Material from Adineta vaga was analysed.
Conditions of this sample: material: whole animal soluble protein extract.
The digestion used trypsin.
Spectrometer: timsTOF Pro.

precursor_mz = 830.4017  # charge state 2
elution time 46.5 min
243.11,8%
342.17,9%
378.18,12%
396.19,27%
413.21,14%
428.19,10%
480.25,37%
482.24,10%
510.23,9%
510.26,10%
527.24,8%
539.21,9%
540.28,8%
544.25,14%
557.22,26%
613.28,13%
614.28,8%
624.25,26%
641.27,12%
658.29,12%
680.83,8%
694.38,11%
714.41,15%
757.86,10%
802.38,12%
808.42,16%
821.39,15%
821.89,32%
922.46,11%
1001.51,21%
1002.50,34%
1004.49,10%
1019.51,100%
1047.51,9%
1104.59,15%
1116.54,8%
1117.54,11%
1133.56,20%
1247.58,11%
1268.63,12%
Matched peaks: [(480.25, "y4"), (694.38, "y6 +TI"), (808.42, "y7 +N"), (922.46, "y8 +N"), (1019.51, "y9 +P"), (510.26, "y9++"), (1116.54, "y10 +N[-17.0265]"), (1247.58, "y11 +M"), (243.11, "b2 +NQ"), (342.17, "b3 +V"), (413.21, "b4 +A"), (544.25, "b5 +M"), (641.27, "b6 +N[-17.0265]"), (1001.51, "y9-H2O"), (1002.50, "y9-NH3"), (396.19, "b4-NH3"), (821.39, "precursor-H2O++"), (821.89, "precursor-NH3++"), (540.28, "internal-PNNTI"), (1117.54, "y10 M+1")]
Call: NQVAMN[-17.0265]PNNTIFDAK
Reliability: 70%